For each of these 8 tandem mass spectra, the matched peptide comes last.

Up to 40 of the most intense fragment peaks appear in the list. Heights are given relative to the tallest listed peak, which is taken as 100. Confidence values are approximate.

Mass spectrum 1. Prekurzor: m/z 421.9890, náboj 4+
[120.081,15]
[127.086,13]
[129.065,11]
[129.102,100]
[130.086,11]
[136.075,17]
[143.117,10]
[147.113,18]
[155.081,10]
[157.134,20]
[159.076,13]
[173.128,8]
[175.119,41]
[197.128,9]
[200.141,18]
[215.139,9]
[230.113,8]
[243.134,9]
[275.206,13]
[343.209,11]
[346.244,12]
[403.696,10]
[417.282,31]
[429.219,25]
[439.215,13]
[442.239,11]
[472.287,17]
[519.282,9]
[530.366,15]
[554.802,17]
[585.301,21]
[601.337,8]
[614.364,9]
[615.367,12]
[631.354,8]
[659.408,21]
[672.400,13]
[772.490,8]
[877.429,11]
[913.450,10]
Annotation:
ion	m/z
y(1) +K	147.113
y(2) +K	275.206
y(3) +A	346.244
y(4) +A	417.282
y(5) +I	530.366
y(6) +E	659.408
y(7) +I	772.490
b(2) +TG	159.076
b(4) +RN	429.219
b(10)	913.450
y(1)-H2O	129.102
y(1)-NH3	130.086
int. TGA	230.113
Peptide candidates:
- TGRNPSTGAAIEIAAKK | very strong, 99%
Elemental formula: C71H125N23O24
Precursor error: +0.1 ppm
Observed mass: 1683.927 Da

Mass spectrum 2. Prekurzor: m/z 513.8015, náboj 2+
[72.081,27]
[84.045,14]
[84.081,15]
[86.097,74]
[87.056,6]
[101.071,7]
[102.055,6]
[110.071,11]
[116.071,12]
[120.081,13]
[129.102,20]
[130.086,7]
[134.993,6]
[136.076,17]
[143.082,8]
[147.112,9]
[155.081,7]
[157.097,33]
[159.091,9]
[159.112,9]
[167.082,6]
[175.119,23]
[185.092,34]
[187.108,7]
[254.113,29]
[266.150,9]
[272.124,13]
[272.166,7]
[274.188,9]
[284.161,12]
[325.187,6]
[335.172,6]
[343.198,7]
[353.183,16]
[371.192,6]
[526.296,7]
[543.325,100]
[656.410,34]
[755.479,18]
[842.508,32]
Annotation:
ion	m/z
y(1) +R	175.119
y(5)	543.325
y(5) 2+	272.166
y(6) +L	656.410
y(7) +V	755.479
y(8) +S	842.508
b(2) +SP	185.092
b(3) +S	272.124
b(4) +V	371.192
y(5)-NH3	526.296
b(2)-H2O	167.082
b(3)-H2O	254.113
b(4)-H2O	353.183
a(2)	157.097
a(4)	343.198
int. PG	155.081
int. SV-CO	159.112
int. SV	187.108
int. PSV-H2O	266.150
int. PSV	284.161
imm(V)	72.081
imm(L/I)	86.097
Peptide candidates:
- SPSVLPGITR | very strong, 99%
Elemental formula: C45H79N13O14
Precursor error: +1.5 ppm
Observed mass: 1025.588 Da

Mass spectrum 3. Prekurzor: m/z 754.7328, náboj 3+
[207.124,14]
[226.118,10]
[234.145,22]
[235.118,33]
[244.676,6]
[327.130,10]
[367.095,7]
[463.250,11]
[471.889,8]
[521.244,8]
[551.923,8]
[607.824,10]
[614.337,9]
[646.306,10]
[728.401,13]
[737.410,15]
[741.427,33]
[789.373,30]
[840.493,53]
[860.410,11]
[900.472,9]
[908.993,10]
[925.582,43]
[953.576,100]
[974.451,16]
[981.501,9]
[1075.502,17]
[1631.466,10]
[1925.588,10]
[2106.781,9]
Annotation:
ion	m/z
y(2) +SK	234.145
y(4) +QT	463.250
y(7) +PND	789.373
y(8) +A	860.410
y(9) +N	974.451
y(10) +T	1075.502
b(7)	741.427
b(8) +V	840.493
b(9) +I	953.576
b(14) 2+	737.410
b(17) 2+ +PND	900.472
y(12)-H2O 2+	646.306
b(3)-H2O	226.118
b(14)-H2O 2+	728.401
a(9)	925.582
int. PH-CO	207.124
int. PH	235.118
int. PND	327.130
int. PHTNA	521.244
Peptide candidates:
- GSVVRLEVIPHTNAPNDQTSK | strong, 90%
Elemental formula: C96H160N30O33
Precursor error: +0.1 ppm
Observed mass: 2261.177 Da

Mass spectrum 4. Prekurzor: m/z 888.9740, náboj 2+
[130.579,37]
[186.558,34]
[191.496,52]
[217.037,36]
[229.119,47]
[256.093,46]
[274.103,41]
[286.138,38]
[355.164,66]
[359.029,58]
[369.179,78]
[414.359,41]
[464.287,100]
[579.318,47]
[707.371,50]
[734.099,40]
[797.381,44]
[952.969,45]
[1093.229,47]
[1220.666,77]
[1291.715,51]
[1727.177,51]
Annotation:
ion	m/z
y(4)	464.287
y(5) +D	579.318
y(6) +Q	707.371
y(11)	1220.666
y(12) +A	1291.715
b(2) +LD	229.119
b(3) +G	286.138
b(4)-H2O	369.179
int. DGT-H2O	256.093
int. DGT	274.103
Peptide candidates:
- LDGTVADATLLQDGFLK | strong, 90%
Elemental formula: C79H129N19O27
Precursor error: +1.6 ppm
Observed mass: 1775.933 Da

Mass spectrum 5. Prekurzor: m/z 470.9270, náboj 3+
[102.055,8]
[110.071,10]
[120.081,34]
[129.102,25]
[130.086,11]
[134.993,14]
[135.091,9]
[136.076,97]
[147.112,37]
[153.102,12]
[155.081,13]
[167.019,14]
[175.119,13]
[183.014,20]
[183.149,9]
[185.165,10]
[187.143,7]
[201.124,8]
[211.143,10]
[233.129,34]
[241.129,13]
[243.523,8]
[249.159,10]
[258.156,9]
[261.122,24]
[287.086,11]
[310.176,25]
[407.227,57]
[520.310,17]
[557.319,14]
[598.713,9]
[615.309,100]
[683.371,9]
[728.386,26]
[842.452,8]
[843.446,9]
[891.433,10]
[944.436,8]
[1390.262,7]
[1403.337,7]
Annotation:
ion	m/z
y(1) +K	147.112
y(2) +Y	310.176
y(3) +P	407.227
y(4) +L	520.310
y(5) +Y	683.371
b(2) +TR	258.156
b(5) +LED	615.309
b(6) +L	728.386
y(1)-H2O	129.102
y(1)-NH3	130.086
b(2)-NH3	241.129
int. LP-CO	183.149
int. LP	211.143
int. PY-CO	233.129
int. PY	261.122
imm(E)	102.055
imm(Y)	136.076
Peptide candidates:
- TRLEDLYLPYK | very strong, 99%
Elemental formula: C66H103N15O19
Precursor error: +2.6 ppm
Observed mass: 1409.759 Da

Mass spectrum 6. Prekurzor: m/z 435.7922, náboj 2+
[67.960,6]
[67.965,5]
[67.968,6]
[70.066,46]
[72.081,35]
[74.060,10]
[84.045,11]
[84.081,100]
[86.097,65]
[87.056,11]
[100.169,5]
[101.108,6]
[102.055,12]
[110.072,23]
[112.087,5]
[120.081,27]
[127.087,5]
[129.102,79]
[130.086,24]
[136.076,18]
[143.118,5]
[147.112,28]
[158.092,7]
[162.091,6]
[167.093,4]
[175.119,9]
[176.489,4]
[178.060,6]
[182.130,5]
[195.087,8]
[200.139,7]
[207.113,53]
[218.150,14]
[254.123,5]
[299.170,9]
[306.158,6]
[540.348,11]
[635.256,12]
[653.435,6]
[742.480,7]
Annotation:
ion	m/z
y(1) +K	147.112
y(2) +A	218.150
y(7)	742.480
b(2) +KA	200.139
b(5) +QVL	540.348
b(6) +L	653.435
y(1)-H2O	129.102
y(1)-NH3	130.086
b(2)-H2O	182.130
a(1)	101.108
int. AQV	299.170
imm(V)	72.081
imm(Q-NH3)	84.045
imm(K-NH3)	84.081
imm(L/I)	86.097
Peptide candidates:
- KAQVLLAK | very strong, 98%
Elemental formula: C40H75N11O10
Precursor error: +0.0 ppm
Observed mass: 869.570 Da

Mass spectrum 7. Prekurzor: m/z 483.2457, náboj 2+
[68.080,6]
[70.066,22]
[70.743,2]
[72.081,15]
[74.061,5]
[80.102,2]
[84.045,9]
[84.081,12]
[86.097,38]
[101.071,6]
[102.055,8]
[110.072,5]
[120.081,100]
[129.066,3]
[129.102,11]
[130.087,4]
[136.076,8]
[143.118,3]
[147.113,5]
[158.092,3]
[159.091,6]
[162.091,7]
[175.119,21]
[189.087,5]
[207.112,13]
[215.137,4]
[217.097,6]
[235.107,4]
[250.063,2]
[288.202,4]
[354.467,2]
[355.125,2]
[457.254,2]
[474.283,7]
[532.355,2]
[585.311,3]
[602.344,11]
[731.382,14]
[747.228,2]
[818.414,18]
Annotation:
ion	m/z
y(1) +R	175.119
y(2) +L	288.202
y(3) +W	474.283
y(4) +Q	602.344
y(5) +E	731.382
y(6) +S	818.414
b(2) +FS	235.107
y(1)-NH3	158.092
y(3)-NH3	457.254
y(4)-NH3	585.311
b(2)-H2O	217.097
a(2)	207.112
imm(E-H2O)	84.045
imm(L/I)	86.097
imm(Q)	101.071
imm(E)	102.055
imm(F)	120.081
imm(W)	159.091
Peptide candidates:
- FSEQWLR | very strong, 99%
Elemental formula: C45H64N12O12
Precursor error: +0.2 ppm
Observed mass: 964.477 Da

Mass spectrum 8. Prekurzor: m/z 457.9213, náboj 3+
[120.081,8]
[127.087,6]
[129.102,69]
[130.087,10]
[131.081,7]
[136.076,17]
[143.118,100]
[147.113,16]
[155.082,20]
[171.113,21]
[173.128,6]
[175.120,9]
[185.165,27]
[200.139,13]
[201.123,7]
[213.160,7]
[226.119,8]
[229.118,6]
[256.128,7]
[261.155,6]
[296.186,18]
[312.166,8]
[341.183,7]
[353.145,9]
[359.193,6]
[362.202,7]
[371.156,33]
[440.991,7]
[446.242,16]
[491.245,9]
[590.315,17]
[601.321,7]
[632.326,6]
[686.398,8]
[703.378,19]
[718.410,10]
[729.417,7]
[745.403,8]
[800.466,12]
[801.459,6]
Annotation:
ion	m/z
y(1) +K	147.113
y(2) +N	261.155
y(2) 2+	131.081
y(3) +T	362.202
y(4) +E	491.245
y(5) +V	590.315
y(6) +K	718.410
y(11) 2+	601.321
b(2) +GI	171.113
y(1)-H2O	129.102
y(1)-NH3	130.087
a(2)	143.118
int. PGT	256.128
int. PGTD	371.156
Peptide candidates:
- GIPGTDIKVETNK | very strong, 99%
Elemental formula: C59H102N16O21
Precursor error: +1.1 ppm
Observed mass: 1370.742 Da

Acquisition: The proteins underwent trypsin digestion. Fragmentation by HCD; spectra measured on Q Exactive.